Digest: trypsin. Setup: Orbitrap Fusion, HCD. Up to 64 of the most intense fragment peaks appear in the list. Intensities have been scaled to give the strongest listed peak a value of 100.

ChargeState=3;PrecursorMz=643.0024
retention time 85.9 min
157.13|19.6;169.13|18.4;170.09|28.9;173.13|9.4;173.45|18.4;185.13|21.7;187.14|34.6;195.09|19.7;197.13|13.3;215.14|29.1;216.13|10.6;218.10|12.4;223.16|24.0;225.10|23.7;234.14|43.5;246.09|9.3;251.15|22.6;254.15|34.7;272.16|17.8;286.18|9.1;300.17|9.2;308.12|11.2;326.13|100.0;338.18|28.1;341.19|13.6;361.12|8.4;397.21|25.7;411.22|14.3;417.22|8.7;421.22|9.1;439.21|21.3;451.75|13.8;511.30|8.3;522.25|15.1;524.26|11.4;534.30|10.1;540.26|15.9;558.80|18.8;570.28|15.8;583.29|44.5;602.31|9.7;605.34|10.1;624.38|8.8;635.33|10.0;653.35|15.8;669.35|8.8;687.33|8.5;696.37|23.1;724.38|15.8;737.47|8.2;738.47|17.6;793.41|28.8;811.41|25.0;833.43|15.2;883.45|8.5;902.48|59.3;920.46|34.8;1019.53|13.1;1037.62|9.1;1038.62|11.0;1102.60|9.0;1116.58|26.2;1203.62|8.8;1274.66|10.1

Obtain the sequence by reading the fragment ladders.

The uncharged mass of the precursor at m/z 643.0024 (3+) is 1925.985 Da.

The y ions, taken from the C-terminus, build up from water plus a proton (19.018):
y2 234.14: +215.12 = possibly K + S (order not shown)
y3 397.21: +163.07 = Y
y4 583.29: +186.08 = W
y5 696.37: +113.08 = L/I
y6 833.43: +137.06 = H
y7 920.46: +87.03 = S
y8 1019.53: +99.07 = V
y9 1116.58: +97.05 = P
y10 1203.62: +87.04 = S
y11 1274.66: +71.04 = A
Subtract the last y ion from the whole peptide (MH+): 652.33 = a stretch that the mass alone does not identify

Take a proton (1.007) as the start and read the b series from the N-terminus:
b 326.13: +325.12 = a stretch that the mass alone does not identify
b 439.21: +113.08 = L/I
b 540.26: +101.05 = T
b 653.35: +113.09 = L/I
b 724.38: +71.03 = A
b 811.41: +87.03 = S

Sequence with mass gaps: {325.12}LTLASPVSHLWY{215.12}. Read L as L or I.

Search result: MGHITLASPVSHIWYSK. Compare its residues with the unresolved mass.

Gap 325.12 -> MGH (325.121)
Gap 215.12 -> SK (215.127)
Whole peptide: calculated 1925.982 Da, measured 1925.985.

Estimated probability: 0.99
Peaks accounted for: internal LA-CO 157.13 | internal PV-CO 169.13 | internal LA 185.13 | internal IT-CO 187.14 | internal GH 195.09 | internal PV 197.13 | internal IT 215.14 | y2-H2O 216.13 | internal HI-CO 223.16 | internal SH 225.10 | y2 234.14 | internal HI 251.15 | internal LAS-H2O 254.15 | internal LAS 272.16 | internal TLA 286.18 | internal IW 300.17 | b3-H2O 308.12 | b3 326.13 | internal SHI 338.18 | y3 397.21 | a4 411.22 | y6^2+ 417.22 | internal PVSH 421.22 | b4 439.21 | b5-H2O 522.25 | internal SHIW 524.26 | internal PVSHI 534.30 | b5 540.26 | y9^2+ 558.80 | y4 583.29 | y10^2+ 602.31 | b6-H2O 635.33 | b6 653.35 | y5 696.37 | b7 724.38 | b8-H2O 793.41 | b8 811.41 | y6 833.43 | y7 920.46 | y8 1019.53 | y9 1116.58 | y10 1203.62 | y11 1274.66